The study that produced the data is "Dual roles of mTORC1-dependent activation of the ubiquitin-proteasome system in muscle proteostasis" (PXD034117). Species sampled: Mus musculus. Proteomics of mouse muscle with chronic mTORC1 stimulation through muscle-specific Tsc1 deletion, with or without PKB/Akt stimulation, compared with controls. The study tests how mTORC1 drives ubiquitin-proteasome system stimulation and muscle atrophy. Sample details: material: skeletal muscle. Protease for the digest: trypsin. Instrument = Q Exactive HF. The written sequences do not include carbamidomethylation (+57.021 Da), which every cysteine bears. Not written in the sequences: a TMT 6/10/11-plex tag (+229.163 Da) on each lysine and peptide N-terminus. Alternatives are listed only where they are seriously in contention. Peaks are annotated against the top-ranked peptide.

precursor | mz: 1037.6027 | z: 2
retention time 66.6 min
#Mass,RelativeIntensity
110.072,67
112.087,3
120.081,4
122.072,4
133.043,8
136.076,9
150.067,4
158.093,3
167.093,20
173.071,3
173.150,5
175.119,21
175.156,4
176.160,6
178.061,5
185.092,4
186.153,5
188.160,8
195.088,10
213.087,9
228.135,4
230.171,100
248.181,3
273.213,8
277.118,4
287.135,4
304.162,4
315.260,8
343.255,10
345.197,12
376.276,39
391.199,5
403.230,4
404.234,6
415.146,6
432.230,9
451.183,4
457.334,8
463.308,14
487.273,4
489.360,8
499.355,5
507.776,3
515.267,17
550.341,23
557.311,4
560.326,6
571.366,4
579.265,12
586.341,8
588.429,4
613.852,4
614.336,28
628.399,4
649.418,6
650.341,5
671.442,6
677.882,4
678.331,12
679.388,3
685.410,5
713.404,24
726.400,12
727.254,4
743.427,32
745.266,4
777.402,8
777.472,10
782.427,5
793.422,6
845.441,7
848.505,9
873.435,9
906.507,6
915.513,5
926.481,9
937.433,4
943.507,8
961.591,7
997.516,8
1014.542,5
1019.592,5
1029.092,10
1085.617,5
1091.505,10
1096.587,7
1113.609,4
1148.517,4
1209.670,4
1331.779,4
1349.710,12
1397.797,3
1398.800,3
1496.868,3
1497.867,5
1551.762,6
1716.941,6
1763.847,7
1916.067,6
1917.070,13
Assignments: {"112.087": "immonium R-NH3", "228.135": "internal GAV", "230.171": "tag ion", "315.260": "a1", "343.255": "b1", "376.276": "y1", "463.308": "y2", "499.355": "b2", "550.341": "y3", "557.311": "b8 2+", "613.852": "b9 2+", "628.399": "b3", "677.882": "b11 2+", "713.404": "b12 2+", "726.400": "b4-NH3", "743.427": "b4", "777.472": "y6", "848.505": "y7", "915.513": "a6", "926.481": "b6-NH3", "943.507": "b6", "961.591": "y8", "997.516": "b7-NH3", "1014.542": "b7", "1029.092": "prec-NH3 2+", "1085.617": "a8", "1096.587": "b8-NH3", "1113.609": "b8", "1209.670": "b9-NH3", "1331.779": "y12"}
Top hit: LREDAEAVLAGAVSSK (0.99)
Chemical formula: C84[13C]8H158N22[15N]2O29
Calculated monoisotopic mass: 2073.1836 Da
Protein match: Mitochondrial coenzyme A transporter SLC25A42 (Slc25a42, Q8R0Y8)
Protein's organism: Mus musculus
Precursor neutral mass: 2073.191 Da
Residues the ladder does not order: A5-E6